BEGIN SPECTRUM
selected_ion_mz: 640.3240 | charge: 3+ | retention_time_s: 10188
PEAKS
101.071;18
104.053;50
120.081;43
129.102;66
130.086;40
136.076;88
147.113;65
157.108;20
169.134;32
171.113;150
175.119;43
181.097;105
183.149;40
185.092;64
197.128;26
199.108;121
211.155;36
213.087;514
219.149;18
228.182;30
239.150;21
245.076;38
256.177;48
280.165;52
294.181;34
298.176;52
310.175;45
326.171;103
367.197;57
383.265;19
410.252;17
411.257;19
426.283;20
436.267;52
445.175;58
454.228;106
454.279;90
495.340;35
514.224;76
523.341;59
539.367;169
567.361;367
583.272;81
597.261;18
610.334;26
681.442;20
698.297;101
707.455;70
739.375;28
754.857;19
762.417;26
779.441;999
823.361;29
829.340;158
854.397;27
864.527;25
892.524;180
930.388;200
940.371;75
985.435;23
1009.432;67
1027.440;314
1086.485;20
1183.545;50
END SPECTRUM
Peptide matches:
  RVPTLPDLPTMDESGYK | 99%
Modified residues: none; Molecular formula: C84H135N21O28S; Precursor error: -0.2 ppm; Bonds covered: 13 of 16; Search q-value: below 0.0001; Source protein: Tripartite tricarboxylate transporter family receptor (L490_3794, A0ABR4RB56); Taxon: Bordetella bronchiseptica
Ion assignments: 104.053 (imm. M), 120.081 (b2-NH3(2+)), 129.102 (y1-H2O), 130.086 (y1-NH3), 136.076 (imm. Y), 147.113 (y1), 169.134 (int(VP-CO)), 171.113 (int(PT-CO)), 181.097 (int(PT-H2O)), 185.092 (int(PD-CO)), 197.128 (int(VP)), 199.108 (int(PT)), 213.087 (int(PD)), 228.182 (a2), 239.150 (b2-NH3), 245.076 (int(DE)), 256.177 (b2), 280.165 (int(VPT-H2O)), 298.176 (int(VPT)), 310.175 (y2), 326.171 (int(LPD)), 367.197 (y3), 411.257 (int(VPTL)), 426.283 (a4), 436.267 (b4-H2O), 445.175 (int(PTMD)), 454.228 (y4), 454.279 (b4), 514.224 (y9(2+)), 539.367 (a5), 567.361 (b5), 583.272 (y5), 698.297 (y6), 762.417 (b7-NH3), 779.441 (b7), 829.340 (y7), 864.527 (a8), 892.524 (b8), 930.388 (y8), 1009.432 (y9-H2O), 1027.440 (y9)

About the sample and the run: Derived from Bordetella bronchiseptica. Experimental condition: material: cells; medium: Stainer-Scholte medium. Peptides were produced with trypsin as the protease. MS/MS acquired on Q Exactive.